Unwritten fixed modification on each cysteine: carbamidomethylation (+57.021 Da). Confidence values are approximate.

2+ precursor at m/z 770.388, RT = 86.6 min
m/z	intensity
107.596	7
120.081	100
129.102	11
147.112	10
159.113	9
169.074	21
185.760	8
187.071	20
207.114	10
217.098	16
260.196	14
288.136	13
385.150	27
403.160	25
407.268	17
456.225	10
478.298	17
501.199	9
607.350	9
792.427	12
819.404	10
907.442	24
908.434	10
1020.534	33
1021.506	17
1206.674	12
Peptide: EGFSVLDNAEAFLK
Confidence in the match: 99%
Competing matches: none close
Elemental formula: C70H106N16O23
Calculated monoisotopic mass: 1538.7617 Da
Share of listed intensity explained: 62%
Backbone bonds with an ion: 9 of 13
Protein: Cd(2+)-exporting ATPase (SP_2101, A0A0H2US09)
Protein positions: 57-70
Precursor neutral mass: 1538.761 Da
Order not shown by the fragments: E1-G2, F3-V5, N8-A9
Ions assigned:
107.596	7	?
120.081	100	imm F
129.102	11	y1-H2O+
147.112	10	y1+
159.113	9	?
169.074	21	?
185.760	8	?
187.071	20	b2+
207.114	10	?
217.098	16	?
260.196	14	y2+
288.136	13	?
385.150	27	?
403.160	25	b4-H2O+
407.268	17	y3+
456.225	10	?
478.298	17	y4+
501.199	9	?
607.350	9	y5+
792.427	12	y7+
819.404	10	?
907.442	24	y8+
908.434	10	?
1020.534	33	y9+
1021.506	17	?
1206.674	12	?

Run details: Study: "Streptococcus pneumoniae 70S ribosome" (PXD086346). Taxonomy: Streptococcus pneumoniae TIGR4. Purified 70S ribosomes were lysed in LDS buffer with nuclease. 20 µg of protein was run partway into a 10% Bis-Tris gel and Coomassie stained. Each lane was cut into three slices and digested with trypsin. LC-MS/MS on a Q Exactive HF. Sample conditions: strain: TIGR4; material: purified 70S ribosome; genotype: wild type; extract: in-gel trypsin digest, three gel slices. Digestion of the proteins employed trypsin. The instrument in this experiment was Q Exactive HF.